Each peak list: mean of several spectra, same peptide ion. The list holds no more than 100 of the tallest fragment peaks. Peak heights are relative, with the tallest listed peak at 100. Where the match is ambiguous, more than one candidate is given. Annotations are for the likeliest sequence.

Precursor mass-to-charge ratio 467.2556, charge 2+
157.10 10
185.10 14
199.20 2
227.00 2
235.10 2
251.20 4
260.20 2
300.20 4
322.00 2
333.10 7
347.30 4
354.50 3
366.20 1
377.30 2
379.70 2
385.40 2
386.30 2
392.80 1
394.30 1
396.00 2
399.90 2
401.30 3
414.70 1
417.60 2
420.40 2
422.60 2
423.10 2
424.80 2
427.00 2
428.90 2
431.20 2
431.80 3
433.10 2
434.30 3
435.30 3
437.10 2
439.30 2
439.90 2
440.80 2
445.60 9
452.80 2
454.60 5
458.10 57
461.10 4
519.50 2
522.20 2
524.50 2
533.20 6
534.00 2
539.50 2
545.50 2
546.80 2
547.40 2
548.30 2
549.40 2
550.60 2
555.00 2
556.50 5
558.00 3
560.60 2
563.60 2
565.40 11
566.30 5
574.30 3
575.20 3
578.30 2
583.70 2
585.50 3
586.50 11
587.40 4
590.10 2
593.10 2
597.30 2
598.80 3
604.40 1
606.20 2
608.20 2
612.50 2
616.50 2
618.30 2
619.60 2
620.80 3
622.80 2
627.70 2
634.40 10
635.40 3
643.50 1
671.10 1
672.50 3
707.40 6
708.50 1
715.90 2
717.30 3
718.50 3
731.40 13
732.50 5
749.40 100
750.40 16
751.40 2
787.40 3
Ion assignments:
y(3) +SIK	347.30
y(5) +TW	634.40
y(6) +D	749.40
b(2) +AL	185.10
b(3) +D	300.20
b(4) +T	401.30
b(7) +WSI	787.40
y(6)-H2O	731.40
a(2)	157.10
parent-H2O²⁺	458.10
y(5) iso1	635.40
y(6)-H2O iso1	732.50
y(6) iso1	750.40
Candidates:
  ALDTWSIK, probability 0.99
Monoisotopic mass: 932.4967 Da; Share of listed intensity explained: 52%; Organism: Schizosaccharomyces pombe

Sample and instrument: The specimen is from Schizosaccharomyces pombe. The fragments were produced by CID. MS2 resolution: low (0.5 m/z tolerance).